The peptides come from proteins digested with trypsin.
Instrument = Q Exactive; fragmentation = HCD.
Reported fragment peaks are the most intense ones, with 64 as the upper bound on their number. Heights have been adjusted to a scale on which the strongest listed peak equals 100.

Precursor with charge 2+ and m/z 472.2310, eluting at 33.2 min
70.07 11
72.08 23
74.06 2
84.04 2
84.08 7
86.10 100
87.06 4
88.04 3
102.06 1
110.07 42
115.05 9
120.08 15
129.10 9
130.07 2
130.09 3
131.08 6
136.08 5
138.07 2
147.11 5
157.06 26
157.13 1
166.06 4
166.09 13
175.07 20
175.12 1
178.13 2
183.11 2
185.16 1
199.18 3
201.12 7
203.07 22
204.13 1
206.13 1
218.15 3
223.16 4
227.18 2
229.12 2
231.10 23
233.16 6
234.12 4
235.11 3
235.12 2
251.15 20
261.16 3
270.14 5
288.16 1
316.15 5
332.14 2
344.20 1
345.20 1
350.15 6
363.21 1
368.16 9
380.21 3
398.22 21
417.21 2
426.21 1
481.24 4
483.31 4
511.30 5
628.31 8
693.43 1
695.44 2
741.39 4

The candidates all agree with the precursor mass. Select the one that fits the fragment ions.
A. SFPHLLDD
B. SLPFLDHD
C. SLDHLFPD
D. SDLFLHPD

D (SDLFLHPD).

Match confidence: 98%
Assigned peaks:
mz,ion
70.07,immonium P
86.10,immonium L/I
88.04,immonium D
110.07,immonium H
120.08,immonium F
175.07,a2
201.12,internal DL-CO
203.07,b2
223.16,internal LH-CO
229.12,internal DL
231.10,y2
233.16,internal LF-CO
235.12,internal HP
251.15,internal LH
261.16,internal LF
288.16,a3
316.15,b3
350.15,y3-H2O
368.16,y3
398.22,internal FLH
481.24,y4
511.30,internal LFLH
628.31,y5
741.39,y6